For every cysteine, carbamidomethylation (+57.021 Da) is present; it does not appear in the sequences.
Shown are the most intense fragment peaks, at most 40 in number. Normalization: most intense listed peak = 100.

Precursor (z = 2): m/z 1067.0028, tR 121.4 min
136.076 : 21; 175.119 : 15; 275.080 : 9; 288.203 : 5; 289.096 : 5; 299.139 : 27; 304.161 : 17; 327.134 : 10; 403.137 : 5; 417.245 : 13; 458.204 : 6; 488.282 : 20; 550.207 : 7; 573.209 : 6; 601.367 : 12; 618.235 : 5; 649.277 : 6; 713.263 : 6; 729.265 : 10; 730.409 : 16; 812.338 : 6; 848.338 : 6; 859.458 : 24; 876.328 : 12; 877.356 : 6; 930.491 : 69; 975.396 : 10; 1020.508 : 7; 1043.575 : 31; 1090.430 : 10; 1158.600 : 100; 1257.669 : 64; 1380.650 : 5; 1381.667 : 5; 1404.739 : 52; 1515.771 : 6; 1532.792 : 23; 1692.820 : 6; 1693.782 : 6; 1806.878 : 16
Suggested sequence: YYGGCQFVDIAEELAIER
Conf.: 99%
Modified residues: only the fixed ones; Theoretical neutral mass: 2131.9885 Da; Precursor mass error: +1.2 ppm; Explained intensity: 89%; Bonds covered: 15 of 17; Observed mass: 2131.991 Da
Ion assignments: immonium Y = 136.076 | y1 = 175.119 | int GGC = 275.080 | int CQ = 289.096 | a2 = 299.139 | y2 = 304.161 | b2 = 327.134 | int GGCQ = 403.137 | y3 = 417.245 | y4 = 488.282 | y5 = 601.367 | b6 = 729.265 | y6 = 730.409 | a7 = 848.338 | y7 = 859.458 | b7 = 876.328 | y8 = 930.491 | b8 = 975.396 | y9 = 1043.575 | b9 = 1090.430 | y10 = 1158.600 | y11 = 1257.669 | y12 = 1404.739 | y13-NH3 = 1515.771 | y13 = 1532.792 | y14 = 1692.820 | y16 = 1806.878

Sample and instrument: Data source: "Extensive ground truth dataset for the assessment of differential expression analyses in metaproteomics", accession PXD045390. Protease: trypsin. Note that the data were acquired on Orbitrap Exploris 480 with HCD fragmentation.